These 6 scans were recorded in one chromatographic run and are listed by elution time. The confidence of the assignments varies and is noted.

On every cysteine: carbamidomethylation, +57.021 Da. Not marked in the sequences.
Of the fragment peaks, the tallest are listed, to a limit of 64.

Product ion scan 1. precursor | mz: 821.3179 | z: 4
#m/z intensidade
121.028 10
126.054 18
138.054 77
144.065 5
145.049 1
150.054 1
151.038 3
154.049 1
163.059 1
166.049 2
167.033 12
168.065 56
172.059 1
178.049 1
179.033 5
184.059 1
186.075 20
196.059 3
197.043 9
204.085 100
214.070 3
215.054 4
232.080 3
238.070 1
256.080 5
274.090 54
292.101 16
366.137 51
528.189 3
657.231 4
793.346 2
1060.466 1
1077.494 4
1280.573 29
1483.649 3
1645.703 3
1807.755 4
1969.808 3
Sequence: not identified
Measured neutral mass: 3281.242 Da

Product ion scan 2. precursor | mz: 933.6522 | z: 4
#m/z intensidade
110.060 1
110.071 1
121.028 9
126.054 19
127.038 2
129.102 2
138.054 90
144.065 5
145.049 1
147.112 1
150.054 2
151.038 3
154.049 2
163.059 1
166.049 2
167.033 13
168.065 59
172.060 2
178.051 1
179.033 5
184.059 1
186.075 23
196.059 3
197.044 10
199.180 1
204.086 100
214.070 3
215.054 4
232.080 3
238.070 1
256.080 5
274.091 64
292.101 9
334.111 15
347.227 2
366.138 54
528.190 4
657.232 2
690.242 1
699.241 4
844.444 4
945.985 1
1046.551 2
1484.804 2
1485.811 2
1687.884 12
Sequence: none found
Measured neutral mass: 3730.580 Da

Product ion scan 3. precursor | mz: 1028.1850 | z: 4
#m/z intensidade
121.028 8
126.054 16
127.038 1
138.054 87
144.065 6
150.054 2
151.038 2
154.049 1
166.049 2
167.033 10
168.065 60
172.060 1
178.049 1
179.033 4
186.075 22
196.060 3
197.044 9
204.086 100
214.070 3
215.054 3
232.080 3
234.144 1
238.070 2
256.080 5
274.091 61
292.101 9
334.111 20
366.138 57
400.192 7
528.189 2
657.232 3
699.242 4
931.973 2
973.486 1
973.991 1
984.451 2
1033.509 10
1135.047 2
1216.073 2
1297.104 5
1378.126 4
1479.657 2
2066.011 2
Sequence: RQDPVSWDATFVN[Glycan:HexNAc5Hex4NeuAc2]ISK via the M+1 peak (good)
Formula: C169H266N30O87 | Theoretical neutral mass: 4107.7313 Da | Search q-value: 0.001 | Taxon: Equus caballus | Measured neutral mass: 4108.711 Da (M+1 peak) | Stretches of unproven order: R1-D3, P4-D8, A9-I14, S15-K16
Identified fragments:
ox HexNAc	204.086
ox HexNAc fragment	138.054
ox NeuAc-H2O	274.091
ox HexNAc-2H2O	168.065
ox HexHexNAc	366.138
ox HexNAc-H2O	186.075
Y1++	1033.509
ox NeuAc	292.101
b3	400.192
ox HexNAc fragment	144.065
Y4++	1297.104
Y5++	1378.126
ox HexHexNAcNeuAc	657.232
ox Hex2HexNAc	528.189
Y3++	1216.073
Y0++	931.973
Y1	2066.011
Y2++	1135.047
b8	984.451
y2	234.144

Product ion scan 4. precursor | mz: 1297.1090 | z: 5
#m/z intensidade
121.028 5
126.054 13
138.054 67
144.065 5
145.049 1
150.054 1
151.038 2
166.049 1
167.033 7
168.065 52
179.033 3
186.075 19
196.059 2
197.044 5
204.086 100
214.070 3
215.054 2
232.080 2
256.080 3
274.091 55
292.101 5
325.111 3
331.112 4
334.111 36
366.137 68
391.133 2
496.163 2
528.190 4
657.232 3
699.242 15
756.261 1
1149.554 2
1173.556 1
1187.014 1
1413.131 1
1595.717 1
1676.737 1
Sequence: no confident match
Measured neutral mass: 6480.509 Da

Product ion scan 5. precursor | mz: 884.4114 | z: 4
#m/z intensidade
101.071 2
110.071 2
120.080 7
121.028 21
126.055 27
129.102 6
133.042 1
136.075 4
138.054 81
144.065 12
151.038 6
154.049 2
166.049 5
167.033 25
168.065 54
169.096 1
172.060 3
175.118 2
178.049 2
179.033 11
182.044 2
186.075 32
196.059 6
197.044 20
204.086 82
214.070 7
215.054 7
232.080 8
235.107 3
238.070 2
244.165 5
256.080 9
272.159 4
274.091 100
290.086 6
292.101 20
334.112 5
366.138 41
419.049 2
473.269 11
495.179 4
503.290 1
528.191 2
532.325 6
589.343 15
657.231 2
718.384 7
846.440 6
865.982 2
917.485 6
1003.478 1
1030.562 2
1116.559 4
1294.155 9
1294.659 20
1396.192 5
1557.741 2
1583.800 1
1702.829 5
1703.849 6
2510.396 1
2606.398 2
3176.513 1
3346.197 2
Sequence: DFPSLARTDLPSQELAQEGPLFR with O-linked sugar of composition HexNAc1Hex1NeuAc2 (+947.323 Da) (unlocalised) (good)
Measured neutral mass: 3533.616 Da
Identified fragments:
ox NeuAc-H2O	274.091
ox HexNAc	204.086
ox HexNAc fragment	138.054
ox HexNAc-2H2O	168.065
ox HexHexNAc	366.138
ox HexNAc-H2O	186.075
ox NeuAc	292.101
Y0++ isotope	1294.659
y5	589.343
ox HexNAc fragment	144.065
Y0++	1294.155
y6	718.384
Imm-F	120.080
y8	917.485
y7	846.440
y4	532.325
b10	1116.559
internal SLA	272.159
a2	235.107
y1	175.118
Imm-Q	101.071
y9	1030.562
b14	1557.741
ox HexHexNAcNeuAc	657.231
b9	1003.478

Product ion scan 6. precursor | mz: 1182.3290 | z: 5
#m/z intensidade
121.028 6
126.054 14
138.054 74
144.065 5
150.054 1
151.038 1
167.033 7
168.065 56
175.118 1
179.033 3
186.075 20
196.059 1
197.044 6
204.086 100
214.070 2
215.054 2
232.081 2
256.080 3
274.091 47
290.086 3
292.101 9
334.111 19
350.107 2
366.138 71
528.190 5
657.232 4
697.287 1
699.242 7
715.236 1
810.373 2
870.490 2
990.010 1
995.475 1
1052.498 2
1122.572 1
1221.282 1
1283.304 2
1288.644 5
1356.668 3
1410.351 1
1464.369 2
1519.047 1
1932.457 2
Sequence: none found
Measured neutral mass: 5906.609 Da

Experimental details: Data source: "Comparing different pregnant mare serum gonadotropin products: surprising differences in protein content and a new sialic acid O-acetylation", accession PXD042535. Biological source: Equus caballus. 50 µg of each product digested by modified FASP (3K MWCO filter, DTT reduction, iodoacetamide alkylation) with trypsin or GluC for 16 h, C18 ZipTip desalting; LC-MS/MS on Q Exactive. Conditions of this sample: material: pregnant mare serum gonadotropin product; product: company B. Proteins were proteolysed with trypsin. Source instrument: Q Exactive.